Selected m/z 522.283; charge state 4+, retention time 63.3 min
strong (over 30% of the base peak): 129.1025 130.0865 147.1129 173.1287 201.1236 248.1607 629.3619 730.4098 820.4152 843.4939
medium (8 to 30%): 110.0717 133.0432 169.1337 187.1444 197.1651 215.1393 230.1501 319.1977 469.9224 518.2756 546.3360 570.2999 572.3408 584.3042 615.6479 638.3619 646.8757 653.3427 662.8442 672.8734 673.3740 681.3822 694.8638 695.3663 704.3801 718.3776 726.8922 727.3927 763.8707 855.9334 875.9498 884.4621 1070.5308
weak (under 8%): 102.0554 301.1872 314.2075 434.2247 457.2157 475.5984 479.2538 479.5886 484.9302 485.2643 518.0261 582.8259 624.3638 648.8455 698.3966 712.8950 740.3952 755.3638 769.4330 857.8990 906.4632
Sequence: KLQGRDLRPVEC(cam)LSDATK
ID confidence: almost certain
Modified residues: carbamidomethylation on C12; Calculated mass: 2085.1001 Da; Share of listed intensity explained: 45%; Bond coverage: 9 of 17; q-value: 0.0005; Order taken from the database: Q3-D6, L7-E11, L13-S14
What each peak is:
102.0554  E immonium
129.1025  y1-H2O
130.0865  y1-NH3
133.0432  C(cam) immonium
147.1129  y1
230.1501  y2-H2O
248.1607  y2
301.1872  y3-H2O
319.1977  y3
434.2247  y4
457.2157  int QGRD
484.9302  b12+++
485.2643  b12+++ iso1
518.0261  parent-NH3++++
518.2756  parent-NH3++++ iso1
615.6479  y16+++
638.3619  b11-NH3++
646.8757  b11++
653.3427  y17+++
694.8638  y12++
695.3663  y12++ iso1
698.3966  b6
718.3776  b12-NH3++
726.8922  b12++
727.3927  b12++ iso1
875.9498  b15-NH3++
884.4621  b15++

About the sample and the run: Material from Mus musculus was analysed. The sample: fraction: SAX fraction pH 11. Proteins were subjected to digestion with trypsin. Fragmentation mode: HCD.